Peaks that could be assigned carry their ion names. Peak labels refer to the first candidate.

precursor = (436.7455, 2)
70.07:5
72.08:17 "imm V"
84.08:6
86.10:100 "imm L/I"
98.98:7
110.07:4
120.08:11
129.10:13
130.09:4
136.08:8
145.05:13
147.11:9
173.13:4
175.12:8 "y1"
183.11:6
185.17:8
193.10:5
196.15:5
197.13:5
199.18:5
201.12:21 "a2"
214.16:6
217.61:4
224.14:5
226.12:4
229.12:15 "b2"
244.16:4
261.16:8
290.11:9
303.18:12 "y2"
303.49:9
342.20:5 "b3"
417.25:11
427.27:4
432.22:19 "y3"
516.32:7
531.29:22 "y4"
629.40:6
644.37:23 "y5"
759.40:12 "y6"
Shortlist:
  LDLVEQR (prob. 99%)
PTMs: none | Formula: C37H65N11O13 | Monoisotopic mass: 871.4763 Da | Precursor mass error: +0.1 ppm | Protein: Golgi microtubule-associated protein, isoform D (Gmap, A0A4D6K5M0) | Taxon: Drosophila melanogaster | Neutral mass: 871.476 Da

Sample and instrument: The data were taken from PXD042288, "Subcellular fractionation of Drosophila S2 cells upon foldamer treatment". The sample was prepared from Drosophila melanogaster. Experimental condition: material: cultured cells; medium: Schneider's Drosophila medium; time: 48 h. The digestion used trypsin. These are HCD spectra acquired on Q Exactive HF.